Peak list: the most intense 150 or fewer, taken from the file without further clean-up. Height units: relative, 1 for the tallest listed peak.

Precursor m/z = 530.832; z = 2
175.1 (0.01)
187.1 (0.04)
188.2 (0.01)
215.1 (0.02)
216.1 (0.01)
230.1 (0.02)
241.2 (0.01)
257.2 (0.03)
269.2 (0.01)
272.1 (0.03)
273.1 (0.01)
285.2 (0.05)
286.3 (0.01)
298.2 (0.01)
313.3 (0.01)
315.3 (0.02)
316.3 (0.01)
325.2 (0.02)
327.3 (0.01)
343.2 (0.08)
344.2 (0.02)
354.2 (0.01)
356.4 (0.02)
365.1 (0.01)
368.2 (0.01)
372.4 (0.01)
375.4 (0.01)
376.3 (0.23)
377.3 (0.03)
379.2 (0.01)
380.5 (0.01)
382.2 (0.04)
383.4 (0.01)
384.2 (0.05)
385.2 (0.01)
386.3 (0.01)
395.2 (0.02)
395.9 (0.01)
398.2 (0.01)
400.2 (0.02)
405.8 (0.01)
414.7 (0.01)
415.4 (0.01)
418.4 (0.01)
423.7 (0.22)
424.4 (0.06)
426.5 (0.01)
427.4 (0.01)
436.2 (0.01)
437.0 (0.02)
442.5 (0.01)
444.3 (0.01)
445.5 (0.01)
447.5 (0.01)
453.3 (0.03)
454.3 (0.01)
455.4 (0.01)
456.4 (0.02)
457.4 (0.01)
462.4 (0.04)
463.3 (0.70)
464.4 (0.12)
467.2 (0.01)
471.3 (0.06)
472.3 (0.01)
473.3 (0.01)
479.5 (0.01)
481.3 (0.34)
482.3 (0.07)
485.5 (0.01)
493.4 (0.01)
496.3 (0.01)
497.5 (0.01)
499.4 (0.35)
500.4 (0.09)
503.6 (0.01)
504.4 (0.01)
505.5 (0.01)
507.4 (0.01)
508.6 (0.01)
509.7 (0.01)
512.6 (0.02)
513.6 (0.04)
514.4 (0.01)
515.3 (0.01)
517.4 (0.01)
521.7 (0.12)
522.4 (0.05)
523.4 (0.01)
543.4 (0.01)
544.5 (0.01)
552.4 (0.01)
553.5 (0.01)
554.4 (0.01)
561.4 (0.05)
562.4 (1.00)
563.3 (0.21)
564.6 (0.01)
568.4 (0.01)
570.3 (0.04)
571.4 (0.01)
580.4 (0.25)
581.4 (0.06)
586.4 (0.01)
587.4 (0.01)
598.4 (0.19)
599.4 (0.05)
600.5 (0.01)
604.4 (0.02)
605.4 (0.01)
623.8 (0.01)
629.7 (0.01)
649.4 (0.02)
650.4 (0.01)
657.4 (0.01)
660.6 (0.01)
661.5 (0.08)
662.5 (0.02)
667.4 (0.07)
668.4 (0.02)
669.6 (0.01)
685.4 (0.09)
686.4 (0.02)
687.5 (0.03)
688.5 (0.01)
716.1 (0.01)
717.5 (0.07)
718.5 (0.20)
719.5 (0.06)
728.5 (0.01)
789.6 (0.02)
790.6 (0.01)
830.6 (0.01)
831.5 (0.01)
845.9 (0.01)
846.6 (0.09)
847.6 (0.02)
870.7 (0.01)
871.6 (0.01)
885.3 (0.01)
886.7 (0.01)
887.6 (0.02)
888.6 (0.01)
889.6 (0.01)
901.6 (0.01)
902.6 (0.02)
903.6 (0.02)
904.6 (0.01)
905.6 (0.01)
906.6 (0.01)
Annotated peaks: 376.3 (y1), 463.3 (y2), 562.4 (y3), 661.5 (y4), 718.5 (y5), 789.6 (y6), 846.6 (y7), 423.7 (y7++), 215.1 (b2), 272.1 (b3), 343.2 (b4), 400.2 (b5), 499.4 (b6), 598.4 (b7), 685.4 (b8), 382.2 (b5-H2O), 481.3 (b6-H2O), 580.4 (b7-H2O), 667.4 (b8-H2O), 187.1 (a2), 521.7 (precursor-H2O++), 377.3 (y1 isotope), 383.4 (b5-H2O isotope), 464.4 (y2 isotope), 482.3 (b6-H2O isotope), 500.4 (b6 isotope), 563.3 (y3 isotope), 581.4 (b7-H2O isotope), 599.4 (b7 isotope), 662.5 (y4 isotope), 668.4 (b8-H2O isotope), 686.4 (b8 isotope), 719.5 (y5 isotope), 790.6 (y6 isotope), 847.6 (y7 isotope)
Best hit: TIGAGVVSK[+229.1629], high, 99%
Mods: a TMT 6/10/11-plex tag on K9
Calculated monoisotopic mass: 1059.6491 Da
Share of listed intensity explained: 78%
Bond coverage: 7 of 8
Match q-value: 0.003
Protein match: Elongation factor Tu (tuf, P33171)
Protein positions: 398-406
Order not fixed by the main ion series: T1-I2

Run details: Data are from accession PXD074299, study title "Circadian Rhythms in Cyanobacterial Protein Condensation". The sample was obtained from Synechococcus elongatus PCC 7942 = FACHB-805. Experimental condition: strain: PCC 7942; time: dusk; extract: insoluble pellet fraction. Proteins were cut into peptides with trypsin. Spectra from Orbitrap Fusion Lumos, fragmentation method CID. Fragment masses are of low resolution, good to about 0.5 m/z.